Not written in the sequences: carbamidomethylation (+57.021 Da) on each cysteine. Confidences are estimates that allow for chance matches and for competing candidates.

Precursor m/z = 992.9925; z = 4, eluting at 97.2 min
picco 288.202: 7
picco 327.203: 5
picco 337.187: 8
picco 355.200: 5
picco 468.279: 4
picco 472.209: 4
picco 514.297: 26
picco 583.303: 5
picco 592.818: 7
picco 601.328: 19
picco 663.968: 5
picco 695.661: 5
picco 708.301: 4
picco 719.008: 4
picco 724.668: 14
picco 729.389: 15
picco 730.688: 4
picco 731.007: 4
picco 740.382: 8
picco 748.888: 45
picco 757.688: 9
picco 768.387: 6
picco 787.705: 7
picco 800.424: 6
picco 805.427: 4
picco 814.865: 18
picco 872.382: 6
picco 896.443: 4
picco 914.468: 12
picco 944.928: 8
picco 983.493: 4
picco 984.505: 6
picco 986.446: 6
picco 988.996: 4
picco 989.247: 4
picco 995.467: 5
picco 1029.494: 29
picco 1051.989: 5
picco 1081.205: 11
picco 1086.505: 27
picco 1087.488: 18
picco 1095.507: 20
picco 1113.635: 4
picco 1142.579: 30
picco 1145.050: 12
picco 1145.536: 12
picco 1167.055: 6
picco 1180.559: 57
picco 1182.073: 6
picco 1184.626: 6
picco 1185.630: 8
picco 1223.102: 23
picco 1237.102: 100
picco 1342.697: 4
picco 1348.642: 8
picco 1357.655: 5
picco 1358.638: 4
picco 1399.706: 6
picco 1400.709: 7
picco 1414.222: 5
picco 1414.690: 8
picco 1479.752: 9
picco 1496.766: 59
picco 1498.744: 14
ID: RQEEEEAAQSEQGRPYTLSVALPGSILDNAQSPELR
Confidence: 0.99
Alternative assignments: none
Mods: none; Chemical formula: C167H270N50O62; Calculated monoisotopic mass: 3967.9512 Da; Intensity explained: 72%; Cleavages seen: 22 of 35; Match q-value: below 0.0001; Taxon: Cricetulus griseus; Observed mass: 3967.941 Da; Residues whose order the peaks leave open: R1-A7, Q9-Q12, G13-R14, P15-Y16, P33-E34, L35-R36
Fragment matches:
y2 288.20
internal LPGS 355.20
internal PGSIL 468.28
b8^2+ 472.21
y4 514.30
y5 601.33
b17^3+ 663.97
b12^2+ 708.30
y6 729.39
y14-NH3^2+ 740.38
y14^2+ 748.89
y7 800.42
y15^2+ 805.43
b14^2+ 814.87
b7 872.38
y8 914.47
b16^2+ 944.93
b17-H2O^2+ 986.45
y9 1029.49
b18^2+ 1051.99
b19-H2O^2+ 1086.51
b19^2+ 1095.51
y10 1142.58
b20^2+ 1145.05
b21^2+ 1180.56
b22^2+ 1237.10
y12 1342.70
b25-H2O^2+ 1348.64
b25^2+ 1357.66
y13 1399.71
y13 M+1 1400.71
y14-NH3 1479.75
y14 1496.77

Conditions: Biological source: Cricetulus griseus. Experimental condition: strain: CHO-K1 (monoclonal antibody producing); material: cells; medium: SFM-II; treatment: 37 °C (no shift). Enzymatic digestion was performed using trypsin. The instrument in this experiment was Orbitrap Eclipse; ions were fragmented by HCD.